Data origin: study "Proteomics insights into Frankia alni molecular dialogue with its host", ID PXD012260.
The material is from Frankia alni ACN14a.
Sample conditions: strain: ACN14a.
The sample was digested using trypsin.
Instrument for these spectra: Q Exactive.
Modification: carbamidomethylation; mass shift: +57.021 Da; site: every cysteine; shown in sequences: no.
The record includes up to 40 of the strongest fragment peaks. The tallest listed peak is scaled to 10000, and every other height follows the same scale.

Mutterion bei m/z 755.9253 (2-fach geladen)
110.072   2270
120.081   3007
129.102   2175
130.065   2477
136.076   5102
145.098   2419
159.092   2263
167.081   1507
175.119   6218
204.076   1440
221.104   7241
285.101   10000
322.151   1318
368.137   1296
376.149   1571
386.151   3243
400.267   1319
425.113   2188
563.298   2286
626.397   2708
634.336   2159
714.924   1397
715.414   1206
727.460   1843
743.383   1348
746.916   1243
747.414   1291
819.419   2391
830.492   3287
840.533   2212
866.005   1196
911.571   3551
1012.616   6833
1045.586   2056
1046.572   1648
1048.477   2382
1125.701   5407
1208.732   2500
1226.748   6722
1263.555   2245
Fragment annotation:
285.10: b2
221.10: b2-CH4SO
1012.62: y9
1226.75: y11
175.12: y1
1125.70: y10
911.57: y8
386.15: b3
626.40: y5
1208.73: y11-H2O
110.07: immonium H
840.53: y7
322.15: b3-CH4SO
368.14: b3-H2O
747.41: precursor-NH3^2+
746.92: precursor-H2O^2+
Plausible peptides:
#1 M[Oxidation]HTLTALTPLLQR - 0.99
Error: +1.5 ppm
Bonds covered: 7 of 12
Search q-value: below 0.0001
Protein: Uncharacterized protein (FRAAL2211, Q0RNM6)
Residues: 67-79
Neutral mass: 1509.836 Da
Order taken from the database: M1-H2, L7-T8, P9-Q12
Likely co-fragmented peptide: TAYTLRPDDDDWGQAGTMVR, charge 3, m/z 756.68; its peaks: y5 563.30, y6 634.34, y8 819.42, b11 1263.56